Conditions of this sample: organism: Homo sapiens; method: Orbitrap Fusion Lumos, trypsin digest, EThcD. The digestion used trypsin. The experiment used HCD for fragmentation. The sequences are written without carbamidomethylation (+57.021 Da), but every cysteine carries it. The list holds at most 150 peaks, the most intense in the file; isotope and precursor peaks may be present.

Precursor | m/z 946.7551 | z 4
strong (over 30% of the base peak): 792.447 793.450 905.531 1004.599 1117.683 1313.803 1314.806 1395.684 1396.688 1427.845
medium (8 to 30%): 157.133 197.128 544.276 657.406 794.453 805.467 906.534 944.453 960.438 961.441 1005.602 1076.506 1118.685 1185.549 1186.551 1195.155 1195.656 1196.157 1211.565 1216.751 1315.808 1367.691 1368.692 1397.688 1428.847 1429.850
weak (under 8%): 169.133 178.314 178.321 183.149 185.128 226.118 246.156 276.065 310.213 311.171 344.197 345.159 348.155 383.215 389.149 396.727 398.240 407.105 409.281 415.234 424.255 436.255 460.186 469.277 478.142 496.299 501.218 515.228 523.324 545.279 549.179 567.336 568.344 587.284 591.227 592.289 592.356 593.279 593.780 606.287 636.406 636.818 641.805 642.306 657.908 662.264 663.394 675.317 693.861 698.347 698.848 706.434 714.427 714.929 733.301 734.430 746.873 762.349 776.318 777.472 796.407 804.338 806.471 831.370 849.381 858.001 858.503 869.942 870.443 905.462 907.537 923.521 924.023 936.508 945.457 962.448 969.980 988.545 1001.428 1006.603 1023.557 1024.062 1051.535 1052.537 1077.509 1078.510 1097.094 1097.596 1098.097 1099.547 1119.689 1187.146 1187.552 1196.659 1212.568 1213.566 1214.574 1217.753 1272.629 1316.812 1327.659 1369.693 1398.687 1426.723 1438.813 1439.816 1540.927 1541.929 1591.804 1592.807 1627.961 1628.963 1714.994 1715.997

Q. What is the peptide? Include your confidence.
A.
  ALCDMAAARPQPIPVFAEMSSINPVIVLPQALHAR - firm, 99%

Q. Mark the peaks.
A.
157.13  a2
169.13  internal-PV-28
185.13  b2
197.13  internal-PV
226.12  internal-PQ
246.16  y2
276.07  internal-CD
310.21  internal-IPV
311.17  internal-NPV
344.20  internal-PVF
345.16  b3
348.16  internal-FAE
383.22  y3
389.15  internal-LCD
396.73  y7^2
407.11  internal-CDM
409.28  internal-PVIV
415.23  internal-PVFA
424.26  internal-INPV
436.26  internal-PQPI
460.19  b4
478.14  internal-CDMA
496.30  y4
544.28  internal-PVFAE
545.28  internal-PVFAE isotope
567.34  y5
591.23  b5
593.28  b11^2
593.78  b11^2 isotope
641.81  b12^2
642.31  b12^2 isotope
657.41  y12^2
657.91  y12^2 isotope
662.26  b6
675.32  internal-PVFAEM
698.35  b13^2
698.85  b13^2 isotope
714.43  y13^2
714.93  y13^2 isotope
733.30  b7
746.87  b14^2
792.45  y7
793.45  y7 isotope
794.45  y7 2nd isotope
796.41  b15^2
804.34  b8
858.00  y16^2
858.50  y16^2 isotope
869.94  b16^2
870.44  b16^2 isotope
905.46  b17^2
905.53  y8
906.53  y8 isotope
907.54  y8 2nd isotope
923.52  y17^2
924.02  y17^2 isotope
960.44  b9
961.44  b9 isotope
962.45  b9 2nd isotope
969.98  b18^2
1004.60  y9
1005.60  y9 isotope
1006.60  y9 2nd isotope
1023.56  y19^2
1024.06  y19^2 isotope
1097.09  y20^2
1097.60  y20^2 isotope
1098.10  y20^2 2nd isotope
1117.68  y10
1118.69  y10 isotope
1119.69  y10 2nd isotope
1185.55  b11
1186.55  b11 isotope
1187.55  b11 2nd isotope
1195.16  y22^2
1195.66  y22^2 isotope
1196.16  y22^2 2nd isotope
1196.66  y22^2 3rd isotope
1216.75  y11
1217.75  y11 isotope
1313.80  y12
1314.81  y12 isotope
1315.81  y12 2nd isotope
1316.81  y12 3rd isotope
1367.69  a13
1368.69  a13 isotope
1369.69  a13 2nd isotope
1395.68  b13
1396.69  b13 isotope
1397.69  b13 2nd isotope
1398.69  b13 3rd isotope
1427.85  y13
1428.85  y13 isotope
1429.85  y13 2nd isotope
1540.93  y14
1541.93  y14 isotope
1591.80  b15
1592.81  b15 isotope
1627.96  y15
1628.96  y15 isotope
1714.99  y16
1716.00  y16 isotope

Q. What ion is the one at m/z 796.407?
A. The identity of the m/z 796.407 peak is b15^2: the first 15 residues (ALCDMAAARPQPIPV), charge 2+.

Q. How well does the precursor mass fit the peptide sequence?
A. Theory gives m/z 946.7519; the error is then +3.3 ppm.

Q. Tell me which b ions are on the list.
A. b2, b3, b4, b5, b6, b7, b8, b9, b11, b12, b13, b14, b15, b16, b17 and b18.

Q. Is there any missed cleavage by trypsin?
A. It has none.